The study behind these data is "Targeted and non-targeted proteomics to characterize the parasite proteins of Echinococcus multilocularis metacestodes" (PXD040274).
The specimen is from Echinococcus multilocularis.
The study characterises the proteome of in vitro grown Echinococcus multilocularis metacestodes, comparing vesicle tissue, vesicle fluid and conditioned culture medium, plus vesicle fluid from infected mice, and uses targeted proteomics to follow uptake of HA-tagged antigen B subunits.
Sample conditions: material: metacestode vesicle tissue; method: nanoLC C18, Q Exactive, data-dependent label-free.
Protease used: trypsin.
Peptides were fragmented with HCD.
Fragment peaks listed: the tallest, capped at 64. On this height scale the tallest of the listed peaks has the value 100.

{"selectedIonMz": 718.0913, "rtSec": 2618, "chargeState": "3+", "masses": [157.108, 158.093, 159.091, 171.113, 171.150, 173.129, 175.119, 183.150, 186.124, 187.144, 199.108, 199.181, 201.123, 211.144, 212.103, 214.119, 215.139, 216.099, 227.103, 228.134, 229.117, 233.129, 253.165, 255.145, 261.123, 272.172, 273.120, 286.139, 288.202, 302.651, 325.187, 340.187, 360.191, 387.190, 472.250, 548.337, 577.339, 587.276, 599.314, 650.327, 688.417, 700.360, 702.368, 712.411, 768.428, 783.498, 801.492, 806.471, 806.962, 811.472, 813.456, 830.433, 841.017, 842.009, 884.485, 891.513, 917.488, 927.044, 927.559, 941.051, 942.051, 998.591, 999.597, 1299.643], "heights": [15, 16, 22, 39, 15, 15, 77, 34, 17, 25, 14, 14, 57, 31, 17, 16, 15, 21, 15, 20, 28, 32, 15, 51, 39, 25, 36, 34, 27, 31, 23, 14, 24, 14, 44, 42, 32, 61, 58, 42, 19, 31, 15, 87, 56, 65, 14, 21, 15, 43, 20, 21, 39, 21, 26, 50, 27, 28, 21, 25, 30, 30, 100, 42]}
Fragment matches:
175.119 y1 +R
272.172 y2 +P
186.124 y3^2+ +V
688.417 y6 +FVA
801.492 y7 +L
999.597 y9 +PT
783.498 y14^2+
841.017 y15^2+ +D
942.051 y17^2+ +SD
998.591 y18^2+ +L
472.250 b4
587.276 b5 +D
700.360 b6 +I
813.456 b7 +L
884.485 b8 +A
577.339 b10^2+ +LR
806.471 b14^2+
891.513 b16^2+ +VA
941.051 b17^2+ +V
157.108 y1-H2O
158.093 y1-NH3
255.145 y2-NH3
253.165 b2-NH3
712.411 precursor-NH3^3+
173.129 internal LS-CO
187.144 internal TL-CO
199.108 internal PT
201.123 internal LS
215.139 internal TL
229.117 internal DI
Match: RLSDDILALRPTLFVAVPR
P(correct): 0.99
Competing matches: none in contention
PTMs: none | Formula: C98H166N28O26 | Matched intensity: 53% | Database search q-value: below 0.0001 | Organism: Echinococcus multilocularis | Stretches of unproven order: S3-D4, L9-R10, P11-T12, V15-A16
Probably mixed in: GIDITGLPYVINVTLPDEKQNYIHR [z=4] - b2 171.113, b3 286.139, y5 702.368, y6 830.433, y10 1299.643